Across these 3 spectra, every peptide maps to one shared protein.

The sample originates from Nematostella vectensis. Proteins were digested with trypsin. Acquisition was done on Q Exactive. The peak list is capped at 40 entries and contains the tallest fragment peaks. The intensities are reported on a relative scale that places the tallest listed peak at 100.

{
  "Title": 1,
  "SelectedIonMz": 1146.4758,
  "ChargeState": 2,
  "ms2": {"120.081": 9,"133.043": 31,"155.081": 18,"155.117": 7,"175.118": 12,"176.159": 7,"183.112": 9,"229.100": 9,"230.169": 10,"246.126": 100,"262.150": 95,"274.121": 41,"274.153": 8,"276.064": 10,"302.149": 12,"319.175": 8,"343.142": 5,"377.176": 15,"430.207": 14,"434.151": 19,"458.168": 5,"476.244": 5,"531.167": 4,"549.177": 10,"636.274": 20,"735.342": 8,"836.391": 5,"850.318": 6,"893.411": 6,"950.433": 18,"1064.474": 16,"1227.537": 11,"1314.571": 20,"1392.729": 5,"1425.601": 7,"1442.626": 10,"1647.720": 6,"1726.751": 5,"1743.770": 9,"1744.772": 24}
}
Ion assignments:
- y1+ +R, 175.118
- y2+ +S, 262.150
- y3+ +D, 377.176
- y4+ +V, 476.244
- y5+ +C[Carbamidomethyl], 636.274
- y6+ +V, 735.342
- y7+ +T, 836.391
- y8+ +G, 893.411
- y9+ +G, 950.433
- y10+ +N, 1064.474
- y11+ +Y, 1227.537
- y12+ +S, 1314.571
- y13+ +Q, 1442.626
- y16+ +PGF, 1743.770
- b2+ +C[Carbamidomethyl]L, 274.121
- b3+ +C[Carbamidomethyl], 434.151
- b4+ +D, 549.177
- b7+ +PGF, 850.318
- y13-NH3+, 1425.601
- y16-NH3+, 1726.751
- b4-H2O+, 531.167
- a1+, 133.043
- a2+, 246.126
- int. PG, 155.081
- int. C[Carbamidomethyl]D, 276.064
- int. PGF, 302.149
- int. PGFQ, 430.207
- imm F, 120.081
Peptide call: C[Carbamidomethyl]LC[Carbamidomethyl]DPGFQSYNGGTVC[Carbamidomethyl]VDSR
How sure: 99%

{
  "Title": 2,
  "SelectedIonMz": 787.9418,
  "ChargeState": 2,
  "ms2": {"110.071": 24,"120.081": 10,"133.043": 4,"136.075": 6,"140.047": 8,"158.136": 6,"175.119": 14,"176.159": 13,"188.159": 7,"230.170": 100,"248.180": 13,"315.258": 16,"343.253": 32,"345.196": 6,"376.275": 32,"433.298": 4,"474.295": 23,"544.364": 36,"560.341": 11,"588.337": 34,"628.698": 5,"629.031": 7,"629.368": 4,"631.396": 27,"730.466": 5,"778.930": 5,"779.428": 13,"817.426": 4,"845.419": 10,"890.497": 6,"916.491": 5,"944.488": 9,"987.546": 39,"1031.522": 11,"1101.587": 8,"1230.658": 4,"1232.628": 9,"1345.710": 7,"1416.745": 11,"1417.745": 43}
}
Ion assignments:
- y1+ +K[TMT6plex], 376.275
- y3+ +PA, 544.364
- y4+ +S, 631.396
- y5+ +V, 730.466
- y6+ +C[Carbamidomethyl], 890.497
- y7+ +P, 987.546
- y8+ +N, 1101.587
- y9+ +M, 1232.628
- b1+ +[TMT6plex]-L, 343.253
- b2+ +M, 474.295
- b3+ +N, 588.337
- b5+ +PC[Carbamidomethyl], 845.419
- b6+ +V, 944.488
- b7+ +S, 1031.522
- a1+, 315.258
- a3+, 560.341
- a5+, 817.426
- a6+, 916.491
- precursor-H2O++, 778.930
- precursor-NH3++, 779.428
- imm C(cam), 133.043
- cleaved tag, 230.170
Peptide call: [TMT6plex]-LMNPC[Carbamidomethyl]VSPAK[TMT6plex]
How sure: 99%

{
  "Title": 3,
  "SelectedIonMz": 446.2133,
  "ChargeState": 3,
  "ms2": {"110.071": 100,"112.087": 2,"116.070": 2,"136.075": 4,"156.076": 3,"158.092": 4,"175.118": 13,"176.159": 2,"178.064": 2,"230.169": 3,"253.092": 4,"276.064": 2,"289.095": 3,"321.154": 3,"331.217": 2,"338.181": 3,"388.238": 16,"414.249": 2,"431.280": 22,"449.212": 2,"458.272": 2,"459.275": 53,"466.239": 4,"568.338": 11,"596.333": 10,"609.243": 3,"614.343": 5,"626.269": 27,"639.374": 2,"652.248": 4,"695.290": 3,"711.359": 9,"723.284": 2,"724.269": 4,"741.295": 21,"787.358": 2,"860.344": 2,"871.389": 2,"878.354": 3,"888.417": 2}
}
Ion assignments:
- y1+ +R, 175.118
- y2+ +Y, 338.181
- y3+ +Q, 466.239
- y4+ +C[Carbamidomethyl], 626.269
- y5+ +N[Deamidated], 741.295
- y6+ +H, 878.354
- b1+ +[TMT6plex]-T, 331.217
- b2+ +G, 388.238
- b3+ +A, 459.275
- b4+ +H, 596.333
- b5+ +N[Deamidated], 711.359
- b6+ +C[Carbamidomethyl], 871.389
- y1-NH3+, 158.092
- y2-NH3+, 321.154
- y3-NH3+, 449.212
- y4-NH3+, 609.243
- y5-NH3+, 724.269
- a3+, 431.280
- a4+, 568.338
- int. HN[Deamidated], 253.092
- int. N[Deamidated]C[Carbamidomethyl], 276.064
- int. C[Carbamidomethyl]Q, 289.095
- imm H, 110.071
- imm R-NH3, 112.087
- imm Y, 136.075
- cleaved tag, 230.169
Peptide call: [TMT6plex]-TGAHN[Deamidated]C[Carbamidomethyl]QYR
How sure: 99%

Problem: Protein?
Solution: Uncharacterized protein (NEMVEDRAFT_v1g212, A7SBZ1).

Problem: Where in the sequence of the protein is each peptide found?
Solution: LMNPCVSPAK (45-54), CLCDPGFQSYNGGTVCVDSR (275-294), TGAHNCQYR (715-723).

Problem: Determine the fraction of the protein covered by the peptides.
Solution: Covered: 39 of 727 residues = 5%.